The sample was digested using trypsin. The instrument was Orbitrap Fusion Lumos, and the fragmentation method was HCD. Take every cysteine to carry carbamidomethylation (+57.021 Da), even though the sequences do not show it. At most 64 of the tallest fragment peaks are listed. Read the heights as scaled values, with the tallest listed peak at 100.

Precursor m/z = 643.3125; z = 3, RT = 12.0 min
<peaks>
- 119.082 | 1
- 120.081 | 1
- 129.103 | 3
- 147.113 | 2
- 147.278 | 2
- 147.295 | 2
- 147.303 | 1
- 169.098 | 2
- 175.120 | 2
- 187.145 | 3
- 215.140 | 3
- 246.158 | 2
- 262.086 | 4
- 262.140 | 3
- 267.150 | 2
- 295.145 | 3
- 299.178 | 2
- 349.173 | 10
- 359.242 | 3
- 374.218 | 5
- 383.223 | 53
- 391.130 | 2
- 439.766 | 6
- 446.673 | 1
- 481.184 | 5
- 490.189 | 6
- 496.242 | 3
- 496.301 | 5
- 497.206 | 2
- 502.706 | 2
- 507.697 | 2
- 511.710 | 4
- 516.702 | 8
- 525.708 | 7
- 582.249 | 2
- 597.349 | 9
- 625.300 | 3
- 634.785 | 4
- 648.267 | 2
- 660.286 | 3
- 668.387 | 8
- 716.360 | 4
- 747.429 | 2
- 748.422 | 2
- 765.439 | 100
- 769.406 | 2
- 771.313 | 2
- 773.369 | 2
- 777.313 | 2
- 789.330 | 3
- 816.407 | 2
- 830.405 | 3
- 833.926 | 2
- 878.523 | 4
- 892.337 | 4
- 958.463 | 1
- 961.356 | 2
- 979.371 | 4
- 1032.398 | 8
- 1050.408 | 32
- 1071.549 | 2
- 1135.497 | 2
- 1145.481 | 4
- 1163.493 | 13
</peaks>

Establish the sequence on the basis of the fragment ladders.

Neutral precursor mass: 1926.916 Da, from m/z 643.3125 at charge 3+.

y ladder from the C-terminus, baseline water + proton = 19.018:
y1 175.120: +156.102 = R
y2 246.158: +71.038 = A
y3 359.242: +113.084 = L/I
y4 496.301: +137.059 = H
y5 597.349: +101.048 = T
y6 668.387: +71.038 = A
y7 765.439: +97.052 = P
y8 878.523: +113.084 = L/I
Last y ion to whole peptide (MH+): 1049.40 = an unassigned stretch

Reading from the N-terminal end, the b series starts at a proton (1.007):
b2 262.086: +261.079 = a gap that may be C(+57.02) + T, or M(+15.99) + N (this step gives no order)
b3 391.130: +129.044 = E
b5 648.267: +257.137 = a gap that may be E + K, or R + T (this step gives no order)
b6 777.313: +129.046 = E
b7 892.337: +115.024 = D
b8 979.371: +87.034 = S
b9 1050.408: +71.037 = A
b10 1163.493: +113.085 = L/I

That gives <261.079>E<257.137>EDSALPATHLAR; these steps do not settle the rest. I and L are not distinguished.

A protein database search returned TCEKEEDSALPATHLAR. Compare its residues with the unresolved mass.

261.079: TC[+57.0215], 261.078 by calculation
257.137: KE, 257.138 by calculation
Total: 1926.911 Da calculated, 1926.916 Da from the precursor.

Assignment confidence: confident, 99%
Peaks accounted for: 175.120 [y1], 246.158 [y2], 359.242 [y3], 496.301 [y4], 597.349 [y5], 299.178 [y5^2], 668.387 [y6], 765.439 [y7], 383.223 [y7^2], 878.523 [y8], 439.766 [y8^2], 769.406 [y14^2], 833.926 [y15^2], 262.086 [b2], 391.130 [b3], 648.267 [b5], 777.313 [b6], 892.337 [b7], 446.673 [b7^2], 979.371 [b8], 490.189 [b8^2], 1050.408 [b9], 525.708 [b9^2], 1163.493 [b10], 582.249 [b10^2], 747.429 [y7-18], 374.218 [y7-18^2], 961.356 [b8-18], 481.184 [b8-18^2], 1032.398 [b9-18], 516.702 [b9-18^2], 1145.481 [b10-18], 1135.497 [a10], 169.098 [int. PA]